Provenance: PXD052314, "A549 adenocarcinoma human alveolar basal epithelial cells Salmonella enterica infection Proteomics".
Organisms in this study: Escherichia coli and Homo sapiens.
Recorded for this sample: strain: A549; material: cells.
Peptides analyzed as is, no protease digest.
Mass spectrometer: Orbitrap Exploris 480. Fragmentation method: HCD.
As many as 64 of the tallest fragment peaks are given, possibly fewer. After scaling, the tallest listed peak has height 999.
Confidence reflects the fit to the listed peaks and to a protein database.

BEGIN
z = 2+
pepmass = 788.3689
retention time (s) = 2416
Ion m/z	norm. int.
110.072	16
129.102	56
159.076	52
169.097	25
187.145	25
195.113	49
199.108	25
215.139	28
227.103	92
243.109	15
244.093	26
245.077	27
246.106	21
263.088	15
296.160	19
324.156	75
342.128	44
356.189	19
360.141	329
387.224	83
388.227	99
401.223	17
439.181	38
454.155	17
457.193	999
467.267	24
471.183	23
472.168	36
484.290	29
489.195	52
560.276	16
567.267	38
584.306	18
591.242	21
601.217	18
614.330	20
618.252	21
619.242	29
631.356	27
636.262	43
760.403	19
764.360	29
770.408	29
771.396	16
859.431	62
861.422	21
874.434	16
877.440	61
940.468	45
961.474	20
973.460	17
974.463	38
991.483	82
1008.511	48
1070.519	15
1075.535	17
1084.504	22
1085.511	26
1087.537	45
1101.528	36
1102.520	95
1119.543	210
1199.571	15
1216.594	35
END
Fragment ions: 457.193 is y4 | 360.141 is y3 | 1119.543 is b10 | 1102.520 is b10-NH3 | 227.103 is internal PE | 991.483 is b9 | 324.156 is internal PPE | 859.431 is b8-H2O | 877.440 is b8 | 159.076 is b2 | 489.195 is b5 | 195.113 is internal PP | 940.468 is y8 | 1087.537 is y9 | 342.128 is y3-H2O | 636.262 is b6 | 439.181 is y4-H2O | 974.463 is b9-NH3 | 472.168 is b5-NH3 | 1101.528 is b10-H2O | 1216.594 is b11 | 764.360 is b7 | 484.290 is internal KLNQ | 619.242 is b6-NH3 | 245.077 is y2-H2O | 244.093 is internal NE | 199.108 is internal PE-CO | 471.183 is b5-H2O | 618.252 is b6-H2O | 246.106 is b3 | 356.189 is internal LNQ | 560.276 is b10²⁺ | 243.109 is internal NQ | 1070.519 is y9-NH3 | 263.088 is y2 | 1199.571 is b11-NH3
Suggested sequence: TGSNEFKLNQPPED (high)
Calculated monoisotopic mass: 1574.7213 Da
Backbone bonds with an ion: 10 of 13
Source protein: Mitotic checkpoint protein BUB3 (BUB3, O43684)
Neutral mass: 1574.723 Da